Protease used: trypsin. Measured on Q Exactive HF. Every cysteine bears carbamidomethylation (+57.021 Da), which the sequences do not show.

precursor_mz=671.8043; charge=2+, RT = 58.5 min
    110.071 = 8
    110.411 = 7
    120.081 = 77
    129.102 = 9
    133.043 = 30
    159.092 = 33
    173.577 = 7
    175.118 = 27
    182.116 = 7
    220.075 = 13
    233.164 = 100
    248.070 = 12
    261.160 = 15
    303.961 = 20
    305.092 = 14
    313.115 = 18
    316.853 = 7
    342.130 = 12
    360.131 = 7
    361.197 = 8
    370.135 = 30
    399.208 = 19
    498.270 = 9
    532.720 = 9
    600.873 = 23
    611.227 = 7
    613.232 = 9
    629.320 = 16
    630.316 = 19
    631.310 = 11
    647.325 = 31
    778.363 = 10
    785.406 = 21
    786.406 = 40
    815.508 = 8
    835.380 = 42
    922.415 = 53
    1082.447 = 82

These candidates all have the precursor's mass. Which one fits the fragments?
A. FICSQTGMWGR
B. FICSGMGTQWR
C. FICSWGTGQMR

(B)
Matches among the b and y ions: 5 for A, 8 for B and 5 for C.

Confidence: very strong, 99%
Interpreted peaks: imm(F) 120.081; imm(C(cam)) 133.043; imm(W) 159.092; y1 175.118; internal-CS-CO 220.075; a2 233.164; internal-CS 248.070; b2 261.160; internal-CSG 305.092; y2 361.197; y9-H2O^2 532.720; y5 647.325; y6 778.363; y7 835.380; y8 922.415; y9 1082.447